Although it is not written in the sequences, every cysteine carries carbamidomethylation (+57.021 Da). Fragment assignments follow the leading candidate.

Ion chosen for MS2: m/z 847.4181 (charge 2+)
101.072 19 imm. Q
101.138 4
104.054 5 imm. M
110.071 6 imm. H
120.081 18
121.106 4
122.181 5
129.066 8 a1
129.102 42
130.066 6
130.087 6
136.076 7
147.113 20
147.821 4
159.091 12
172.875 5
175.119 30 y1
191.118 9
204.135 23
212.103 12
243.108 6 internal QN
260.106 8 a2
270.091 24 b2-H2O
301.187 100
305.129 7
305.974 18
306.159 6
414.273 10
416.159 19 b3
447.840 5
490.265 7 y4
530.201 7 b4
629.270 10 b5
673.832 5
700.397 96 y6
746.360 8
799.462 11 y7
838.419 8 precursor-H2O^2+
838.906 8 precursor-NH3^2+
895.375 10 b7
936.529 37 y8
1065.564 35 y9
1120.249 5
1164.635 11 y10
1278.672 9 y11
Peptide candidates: {"[Acetyl]-NMQNVEHVPLSLDR": 0.85, "none of these": 0.15}
PTMs: acetylation on the N-terminus | Molecular formula: C71H116N22O24S | Calculated monoisotopic mass: 1692.8254 Da | Mass error: -2.2 ppm | Intensity explained: 52% | Cleavages seen: 8 of 13 | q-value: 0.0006 | Species: Homo sapiens

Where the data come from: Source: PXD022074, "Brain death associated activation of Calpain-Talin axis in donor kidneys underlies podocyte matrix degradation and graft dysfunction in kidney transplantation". Sample origin: Homo sapiens. Sample conditions: run type: fraction series; material: kidney cortex biopsy, pooled; fraction: gel slice 20. Peptides were produced with trypsin as the protease. Tandem mass spectra were obtained on Q Exactive HF.